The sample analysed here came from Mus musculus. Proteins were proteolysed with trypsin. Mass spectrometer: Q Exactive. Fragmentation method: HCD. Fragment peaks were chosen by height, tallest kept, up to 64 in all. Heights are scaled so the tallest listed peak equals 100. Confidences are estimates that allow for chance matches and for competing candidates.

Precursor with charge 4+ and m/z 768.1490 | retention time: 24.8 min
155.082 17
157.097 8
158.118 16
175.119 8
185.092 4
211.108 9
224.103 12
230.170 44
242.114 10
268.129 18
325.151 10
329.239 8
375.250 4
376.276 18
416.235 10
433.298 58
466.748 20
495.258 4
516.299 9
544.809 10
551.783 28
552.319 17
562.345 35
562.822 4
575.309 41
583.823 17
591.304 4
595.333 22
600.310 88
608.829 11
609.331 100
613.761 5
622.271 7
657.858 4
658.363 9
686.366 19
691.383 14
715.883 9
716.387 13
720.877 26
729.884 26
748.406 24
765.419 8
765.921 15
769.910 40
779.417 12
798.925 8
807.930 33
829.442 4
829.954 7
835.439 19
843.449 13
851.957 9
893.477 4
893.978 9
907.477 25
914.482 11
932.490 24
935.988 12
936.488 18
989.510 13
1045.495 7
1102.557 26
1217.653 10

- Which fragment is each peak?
  155.082 int(PG), 157.097 int(VG), 185.092 int(PS), 211.108 int(PP[Oxidation]), 224.103 int(PGS-H2O), 230.170 tag ion, 242.114 int(PGS), 268.129 int(GPP[Oxidation]), 325.151 int(GPP[Oxidation]G), 376.276 y(1), 416.235 b(2), 433.298 y(2), 466.748 y(7)^2+, 495.258 y(8)^2+, 516.299 b(6)^2+, 544.809 b(7)^2+, 551.783 y(9)^2+, 562.345 y(3), 591.304 y(10)-H2O^2+, 600.310 y(10)^2+, 609.331 b(8)^2+, 657.858 b(9)^2+, 686.366 b(10)^2+, 691.383 y(4), 720.877 b(11)-H2O^2+, 729.884 b(11)^2+, 748.406 y(5), 779.417 b(12)^2+, 798.925 b(13)-H2O^2+, 807.930 b(13)^2+, 835.439 y(6), 843.449 b(14)^2+, 907.477 b(15)^2+, 914.482 y(7)-H2O, 932.490 y(7), 935.988 b(16)^2+, 936.488 b(16)^2+ M+1, 989.510 y(8), 1102.557 y(9), 1217.653 b(8)

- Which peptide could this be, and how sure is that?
  1) [TMT6plex]-GESGNK[TMT6plex]GEPGSVGAQGPP[Oxidation]GPSGEEGK[TMT6plex] (90%)

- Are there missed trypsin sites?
  The chain stayed uncut after K6, which makes 1.

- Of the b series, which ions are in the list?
  b2, b6, b7, b8, b9, b10, b11, b12, b13, b14, b15 and b16.

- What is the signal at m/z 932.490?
  At m/z 932.490 the ion is y(7), which denotes the last 7 residues (PSGEEGK), charge 1+.